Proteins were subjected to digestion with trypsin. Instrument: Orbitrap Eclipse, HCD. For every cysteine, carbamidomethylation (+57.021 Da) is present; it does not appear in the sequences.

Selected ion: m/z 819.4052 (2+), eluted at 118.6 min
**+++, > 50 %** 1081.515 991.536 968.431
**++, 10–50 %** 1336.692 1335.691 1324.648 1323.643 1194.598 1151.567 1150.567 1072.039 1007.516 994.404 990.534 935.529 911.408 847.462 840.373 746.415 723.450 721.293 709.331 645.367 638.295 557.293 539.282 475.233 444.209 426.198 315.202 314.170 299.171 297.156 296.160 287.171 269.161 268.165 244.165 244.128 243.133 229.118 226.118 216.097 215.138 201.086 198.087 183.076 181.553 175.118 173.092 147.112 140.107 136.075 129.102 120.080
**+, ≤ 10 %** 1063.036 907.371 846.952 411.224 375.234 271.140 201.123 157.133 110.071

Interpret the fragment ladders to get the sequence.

From precursor m/z 819.4052 and charge 2+, the neutral mass comes to 1636.796 Da.

The y series goes from the C-terminus, and its starting value is water plus a proton (19.018):
y1 147.112: +128.094 = K
y2 244.165: +97.053 = P
y3 315.202: +71.037 = A
y4 475.233: +160.031 = C(+57.02)
y5 638.295: +163.062 = Y
y6 709.331: +71.036 = A
y7 840.373: +131.042 = M
y8 911.408: +71.035 = A
y9 968.431: +57.023 = G
y10 1081.515: +113.084 = L/I
y11 1194.598: +113.083 = L/I
y12 1323.643: +129.045 = E
Last y ion to MH+: 314.16 = a gap that could be K + W

b ladder as read from the N-terminus, with a proton (1.007) as the base:
b? 216.097: +215.090 = a gap that could be N + T, or Q + S
b? 444.209: +228.112 = a gap that could be D + L/I, or E + V, or M + P
b? 557.293: +113.084 = L/I

Joining the ladders at b 216.097 and y 1323.643: 99.07 = V

Combined: [215.090]VELLGAMAYCAPK. These steps give only the mass of each gap. Leu and Ile weigh the same, so both are written L.

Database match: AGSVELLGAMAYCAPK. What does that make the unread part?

The gap of 215.090 is AGS, calculated 215.091.
Calculated mass 1636.795 Da; observed 1636.796 Da.

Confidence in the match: 0.99
Annotated peaks: 968.43: y(9); 1081.52: y(10); 244.17: y(2); 129.10: y(1)-H2O; 1194.60: y(11); 136.08: Y immonium; 475.23: y(4); 216.10: b(3); 840.37: y(7); 1324.65: y(12) isotope; 297.16: b(4)-H2O; 539.28: b(6)-H2O; 315.20: y(3); 911.41: y(8); 1323.64: y(12); 557.29: b(6); 226.12: internal GSV-H2O; 426.20: b(5)-H2O; 198.09: b(3)-H2O; 147.11: y(1); 638.30: y(5); 709.33: y(6); 244.13: internal GSV; 444.21: b(5)